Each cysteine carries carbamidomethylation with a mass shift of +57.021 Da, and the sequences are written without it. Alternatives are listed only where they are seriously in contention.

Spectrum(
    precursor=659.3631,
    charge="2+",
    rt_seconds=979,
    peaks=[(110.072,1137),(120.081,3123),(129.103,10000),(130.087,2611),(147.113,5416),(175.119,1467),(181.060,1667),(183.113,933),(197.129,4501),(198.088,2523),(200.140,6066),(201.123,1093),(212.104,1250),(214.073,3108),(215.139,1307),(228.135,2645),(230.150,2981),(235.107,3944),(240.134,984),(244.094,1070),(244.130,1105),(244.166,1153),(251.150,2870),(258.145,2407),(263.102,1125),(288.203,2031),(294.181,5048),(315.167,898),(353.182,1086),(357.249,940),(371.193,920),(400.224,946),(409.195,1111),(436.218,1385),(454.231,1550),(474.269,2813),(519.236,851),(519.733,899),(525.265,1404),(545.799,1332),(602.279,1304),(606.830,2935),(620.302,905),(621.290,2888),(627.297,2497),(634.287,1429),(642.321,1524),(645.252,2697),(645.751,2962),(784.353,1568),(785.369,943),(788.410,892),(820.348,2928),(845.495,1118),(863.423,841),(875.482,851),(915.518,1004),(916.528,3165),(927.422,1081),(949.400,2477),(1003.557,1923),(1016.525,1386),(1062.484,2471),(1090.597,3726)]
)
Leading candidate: NLSGTCISKPIK (75%)
Neutral mass: 1316.712 Da
Peak labels: y_1-H2O 129.103; a_2 200.140; y_1 147.113; y_10 1090.597; b_2 228.135; y_1-NH3 130.087; y_9 1003.557; y_10++ 545.799; y_7 845.495; y_3 357.249; b_3 315.167

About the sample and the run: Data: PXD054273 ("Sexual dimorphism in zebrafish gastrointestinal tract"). Species sampled: Danio rerio. Sample conditions: material: gastrointestinal tract. Protein digestion was performed with trypsin. Recorded with HCD fragmentation (instrument: Q Exactive HF).